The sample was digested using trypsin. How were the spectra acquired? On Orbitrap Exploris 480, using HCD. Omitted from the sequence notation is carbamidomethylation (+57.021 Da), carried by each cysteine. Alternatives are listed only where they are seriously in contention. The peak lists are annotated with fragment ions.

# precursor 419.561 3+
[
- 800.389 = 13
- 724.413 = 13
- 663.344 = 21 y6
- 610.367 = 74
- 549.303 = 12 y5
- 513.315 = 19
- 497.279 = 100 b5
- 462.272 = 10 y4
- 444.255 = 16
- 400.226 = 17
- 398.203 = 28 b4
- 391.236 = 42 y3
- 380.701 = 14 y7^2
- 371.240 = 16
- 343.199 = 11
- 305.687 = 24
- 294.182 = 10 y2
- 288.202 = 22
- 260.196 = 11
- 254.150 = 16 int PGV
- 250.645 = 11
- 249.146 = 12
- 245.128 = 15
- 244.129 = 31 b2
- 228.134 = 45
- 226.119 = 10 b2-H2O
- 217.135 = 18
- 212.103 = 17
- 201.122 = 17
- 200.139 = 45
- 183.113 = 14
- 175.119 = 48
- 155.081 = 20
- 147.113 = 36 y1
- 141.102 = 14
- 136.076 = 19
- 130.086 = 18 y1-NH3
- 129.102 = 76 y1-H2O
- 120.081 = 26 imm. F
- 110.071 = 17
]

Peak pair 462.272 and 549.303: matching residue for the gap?
It works out to 87.031, which fits serine (S) (residue mass 87.032).

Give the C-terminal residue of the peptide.
Lysine, written K.

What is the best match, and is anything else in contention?
KDPGVPNSAPFK, very strong, 99%

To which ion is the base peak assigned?
You are looking at b5 at m/z 497.279, which corresponds to the first 5 residues (KDPGV), charge 1+.

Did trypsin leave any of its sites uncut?
Total missed: 1 (after K1).

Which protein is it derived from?
Guanine nucleotide-binding protein-like 3 (Gnl3, Q8CI11), residues 46 to 57.